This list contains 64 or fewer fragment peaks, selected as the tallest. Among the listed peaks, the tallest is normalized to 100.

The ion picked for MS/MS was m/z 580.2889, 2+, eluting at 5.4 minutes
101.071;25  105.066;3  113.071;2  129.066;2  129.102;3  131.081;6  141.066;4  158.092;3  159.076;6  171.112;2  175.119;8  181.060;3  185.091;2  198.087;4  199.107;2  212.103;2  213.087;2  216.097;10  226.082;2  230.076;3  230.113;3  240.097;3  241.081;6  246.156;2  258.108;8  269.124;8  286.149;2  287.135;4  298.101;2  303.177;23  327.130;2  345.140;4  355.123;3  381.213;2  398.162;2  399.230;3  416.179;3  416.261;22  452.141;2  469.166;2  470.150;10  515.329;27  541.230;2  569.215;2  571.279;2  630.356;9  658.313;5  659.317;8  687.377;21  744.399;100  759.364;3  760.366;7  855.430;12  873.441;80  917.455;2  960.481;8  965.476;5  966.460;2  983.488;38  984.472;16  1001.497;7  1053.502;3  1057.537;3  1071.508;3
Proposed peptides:
1. ASQEGGDVLGAR (secure, 99%)
Intensity explained: 83% | Precursor neutral mass: 1158.563 Da | Order taken from the database: A1-S2
Ions assigned: 101.07 [imm Q], 129.07 [internal GA], 131.08 [a2], 141.07 [b2-H2O], 158.09 [y1-NH3], 159.08 [b2], 171.11 [internal LG], 175.12 [y1], 198.09 [internal SQ-H2O], 216.10 [internal SQ], 230.08 [internal GGD], 230.11 [internal QE-CO], 240.10 [internal QE-H2O], 246.16 [y2], 258.11 [internal QE], 269.12 [b3-H2O], 286.15 [y3-NH3], 287.14 [b3], 303.18 [y3], 327.13 [internal SQE-H2O], 345.14 [internal SQE], 398.16 [b4-H2O], 399.23 [y4-NH3], 416.18 [b4], 416.26 [y4], 515.33 [y5], 571.28 [precursor-H2O 2+], 630.36 [y6], 687.38 [y7], 744.40 [y8], 855.43 [y9-H2O], 873.44 [y9], 983.49 [y10-H2O], 984.47 [y10-NH3], 1001.50 [y10], 1071.51 [y11-NH3]

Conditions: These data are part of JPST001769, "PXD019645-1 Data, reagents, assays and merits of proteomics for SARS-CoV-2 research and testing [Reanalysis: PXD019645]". The protein sample was treated with trypsin for digestion. Spectrometer: Orbitrap Fusion Lumos.